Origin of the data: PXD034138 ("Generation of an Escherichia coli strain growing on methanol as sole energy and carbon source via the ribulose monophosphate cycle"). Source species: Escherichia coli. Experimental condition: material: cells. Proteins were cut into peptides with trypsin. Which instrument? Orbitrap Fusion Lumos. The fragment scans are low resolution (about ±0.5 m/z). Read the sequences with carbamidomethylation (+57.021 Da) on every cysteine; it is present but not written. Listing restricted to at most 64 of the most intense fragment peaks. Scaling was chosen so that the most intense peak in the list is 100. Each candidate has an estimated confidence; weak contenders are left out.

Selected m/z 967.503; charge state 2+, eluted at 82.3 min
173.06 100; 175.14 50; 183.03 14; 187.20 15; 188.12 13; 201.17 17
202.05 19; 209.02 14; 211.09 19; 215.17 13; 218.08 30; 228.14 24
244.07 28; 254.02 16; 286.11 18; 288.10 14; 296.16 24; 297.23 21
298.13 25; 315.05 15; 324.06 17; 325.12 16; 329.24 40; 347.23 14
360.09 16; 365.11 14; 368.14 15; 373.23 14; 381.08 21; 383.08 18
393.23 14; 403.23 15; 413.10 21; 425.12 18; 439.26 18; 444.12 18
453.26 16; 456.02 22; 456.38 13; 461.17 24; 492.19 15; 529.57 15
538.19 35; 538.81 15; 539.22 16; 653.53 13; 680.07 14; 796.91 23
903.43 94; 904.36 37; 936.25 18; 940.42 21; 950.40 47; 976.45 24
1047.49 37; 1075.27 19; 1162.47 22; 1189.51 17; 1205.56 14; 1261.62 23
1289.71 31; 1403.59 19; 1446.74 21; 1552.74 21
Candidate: (carb)-ELPPEERPAAGAVINEAK
Match confidence: 40%
Alternative assignments: anything else - 60%
Neutral mass: 1932.991 Da
Identified fragments:
173.06	b1
329.24	y3-H2O
218.08	y2
461.17	y4
1261.62	b12
444.12	y4-NH3
286.11	b2
383.08	b3
201.17	y2-NH3
347.23	y3
365.11	b3-H2O